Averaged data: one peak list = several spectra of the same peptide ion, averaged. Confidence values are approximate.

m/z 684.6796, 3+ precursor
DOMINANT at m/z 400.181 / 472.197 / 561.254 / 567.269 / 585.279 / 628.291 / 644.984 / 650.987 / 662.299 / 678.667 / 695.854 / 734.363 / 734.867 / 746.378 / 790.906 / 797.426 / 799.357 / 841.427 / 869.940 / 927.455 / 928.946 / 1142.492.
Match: TPDGTIVLIDEVHTPDSSR
ID confidence: secure, 99%
Elemental formula: C87H142N24O33; Matched intensity: 93%; Cleavages seen: 11 of 18
Assigned peaks:
y5: 561.254
y18+++: 650.987
y6: 662.299
precursor-H2O+++: 678.667
y13++ M+1: 734.867
y7: 799.357
y13++: 734.363
y17++: 927.455
y14++: 790.906
y16++: 869.940
y11++: 628.291
b6: 585.279
b5: 472.197
y15++: 841.427
b13++: 695.854
b14++: 746.378
b8: 797.426
b6-H2O: 567.269
y10: 1142.492
y7++: 400.181

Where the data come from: The material is from Zea mays. Fragmentation was carried out by CID.